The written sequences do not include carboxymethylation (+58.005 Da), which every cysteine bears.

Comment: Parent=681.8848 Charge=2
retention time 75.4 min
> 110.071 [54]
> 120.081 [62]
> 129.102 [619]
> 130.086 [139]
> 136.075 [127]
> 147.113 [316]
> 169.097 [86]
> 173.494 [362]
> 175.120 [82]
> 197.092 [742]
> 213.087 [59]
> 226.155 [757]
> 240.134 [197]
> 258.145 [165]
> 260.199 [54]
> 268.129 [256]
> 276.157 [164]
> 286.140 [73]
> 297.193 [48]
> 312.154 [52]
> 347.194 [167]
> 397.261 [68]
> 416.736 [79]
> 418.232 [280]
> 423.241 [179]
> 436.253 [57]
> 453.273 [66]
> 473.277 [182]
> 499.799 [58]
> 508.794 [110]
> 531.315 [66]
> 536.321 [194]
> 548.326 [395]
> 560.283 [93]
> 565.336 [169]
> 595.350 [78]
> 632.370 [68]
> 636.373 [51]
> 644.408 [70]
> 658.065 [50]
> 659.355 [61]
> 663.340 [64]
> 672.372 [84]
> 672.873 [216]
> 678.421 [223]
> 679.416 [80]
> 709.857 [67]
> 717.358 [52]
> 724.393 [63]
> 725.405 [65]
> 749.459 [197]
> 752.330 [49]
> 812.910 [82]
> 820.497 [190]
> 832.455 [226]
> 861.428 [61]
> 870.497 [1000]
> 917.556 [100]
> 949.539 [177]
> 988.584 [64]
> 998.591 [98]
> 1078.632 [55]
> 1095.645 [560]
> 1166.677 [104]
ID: [+27.9949]-APAPKPELIAAEK
Estimated confidence: fairly confident
Calculated mass: 1361.7555 Da
Precursor error: -0.3 ppm
Bonds covered: 11 of 12
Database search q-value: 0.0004
Protein: CD2-associated protein (CD2AP, Q9Y5K6)
Position in protein: 347-359
Organism: Homo sapiens
Order not shown by the fragments: P6-E7
Peak annotations:
129.102  y1-H2O
130.086  y1-NH3
147.113  y1
169.097  a2
197.092  b2
226.155  internal PK
240.134  a3
258.145  y2-H2O
268.129  b3
276.157  y2
297.193  internal APK
347.194  y3
416.736  b8^2
418.232  y4
453.273  internal PELI
473.277  b9^2
499.799  y9^2
508.794  b10^2
531.315  y5
548.326  y10^2
565.336  internal PKPEL
595.350  internal PELIAA
632.370  y12^2
644.408  y6
678.421  internal PKPELI
832.455  b8
870.497  y8
998.591  y9
1095.645  y10
1166.677  y11

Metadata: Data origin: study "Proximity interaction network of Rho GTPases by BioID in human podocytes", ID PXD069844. Biological source: Homo sapiens. The sample: material: immortalized podocytes, streptavidin pulldown; treatment: BioID bait Rac1; genotype: nucleotide-free mutant. Digestion protease: trypsin. Instrument used: Orbitrap Fusion.